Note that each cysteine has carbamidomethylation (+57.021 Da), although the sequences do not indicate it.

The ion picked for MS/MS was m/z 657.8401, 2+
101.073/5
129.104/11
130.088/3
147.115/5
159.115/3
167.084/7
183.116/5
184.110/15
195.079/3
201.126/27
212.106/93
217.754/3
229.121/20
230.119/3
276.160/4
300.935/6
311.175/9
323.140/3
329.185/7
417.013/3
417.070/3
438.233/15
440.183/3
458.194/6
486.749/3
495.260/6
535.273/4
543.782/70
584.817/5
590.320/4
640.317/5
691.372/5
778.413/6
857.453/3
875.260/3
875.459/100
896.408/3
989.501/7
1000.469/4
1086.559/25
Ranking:
- VEPNPSTNTVEK, confident
Modifications: none
Calculated monoisotopic mass: 1313.6463 Da
Mass error: +14.7 ppm
Bond coverage: 8 of 11
Protein match: Aldehyde-alcohol dehydrogenase (adhE, A0AAW9JXB7)
Observed mass: 1313.666 Da
Termini: one end was not made by the enzyme
Ion assignments: {"y8": 875.459, "int. PN": 212.106, "y10²⁺": 543.782, "a2": 201.126, "y10": 1086.559, "b2": 229.121, "int. PN-CO": 184.110, "y8²⁺": 438.233, "y1-H2O": 129.104, "y9": 989.501, "y9²⁺": 495.260, "y7": 778.413, "y1": 147.115, "y6": 691.372, "y2": 276.160, "y10-NH3²⁺": 535.273, "y5": 590.320, "y1-NH3": 130.088, "y8-H2O": 857.453}

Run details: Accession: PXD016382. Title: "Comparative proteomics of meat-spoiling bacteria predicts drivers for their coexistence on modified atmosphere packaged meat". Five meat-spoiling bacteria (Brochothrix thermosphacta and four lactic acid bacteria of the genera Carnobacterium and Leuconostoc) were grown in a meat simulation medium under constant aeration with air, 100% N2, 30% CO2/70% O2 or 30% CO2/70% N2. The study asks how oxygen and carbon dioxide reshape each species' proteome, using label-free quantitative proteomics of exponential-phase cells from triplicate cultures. Sample details: material: bacterial cells; medium: meat simulation medium; time: exponential growth phase. Enzyme: trypsin. Spectra from Q Exactive HF-X, fragmentation method HCD.